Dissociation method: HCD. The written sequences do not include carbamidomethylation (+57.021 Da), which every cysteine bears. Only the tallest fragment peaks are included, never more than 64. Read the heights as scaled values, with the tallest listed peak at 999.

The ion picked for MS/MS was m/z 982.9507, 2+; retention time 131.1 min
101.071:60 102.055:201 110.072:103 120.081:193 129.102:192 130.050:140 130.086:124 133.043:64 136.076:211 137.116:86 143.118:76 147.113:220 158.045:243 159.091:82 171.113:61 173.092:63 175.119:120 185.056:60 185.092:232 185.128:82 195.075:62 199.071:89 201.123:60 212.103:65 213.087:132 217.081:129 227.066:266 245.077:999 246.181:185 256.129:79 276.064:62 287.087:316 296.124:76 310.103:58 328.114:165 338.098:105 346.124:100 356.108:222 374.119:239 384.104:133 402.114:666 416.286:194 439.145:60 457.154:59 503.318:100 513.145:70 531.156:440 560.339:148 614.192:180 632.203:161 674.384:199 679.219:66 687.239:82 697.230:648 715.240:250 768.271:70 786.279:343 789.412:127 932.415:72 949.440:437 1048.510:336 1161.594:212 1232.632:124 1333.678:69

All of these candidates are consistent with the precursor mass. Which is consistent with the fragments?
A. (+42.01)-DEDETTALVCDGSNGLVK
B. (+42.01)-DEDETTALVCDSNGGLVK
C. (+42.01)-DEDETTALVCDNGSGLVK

C, namely (+42.01)-DEDETTALVCDNGSGLVK.

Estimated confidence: very high, 99%
Assigned peaks:
- Imm-E, 102.055
- y1-H2O, 129.102
- a1, 130.050
- y1-NH3, 130.086
- Imm-C(cam), 133.043
- internal-GL-CO, 143.118
- y1, 147.113
- b1, 158.045
- internal-GL, 171.113
- internal-TA, 173.092
- internal-AL, 185.128
- internal-ED-CO, 217.081
- internal-ED-H2O, 227.066
- internal-ED, 245.077
- y2, 246.181
- internal-CD, 276.064
- b2, 287.087
- internal-DET-H2O, 328.114
- internal-DET, 346.124
- a3, 374.119
- b3-H2O, 384.104
- b3, 402.114
- y4, 416.286
- y5, 503.318
- b4-H2O, 513.145
- b4, 531.156
- y6, 560.339
- b5-H2O, 614.192
- b5, 632.203
- y7, 674.384
- b6-H2O, 715.240
- b7-H2O, 786.279
- y8, 789.412
- y9-NH3, 932.415
- y9, 949.440
- y10, 1048.510
- y11, 1161.594
- y12, 1232.632
- y13, 1333.678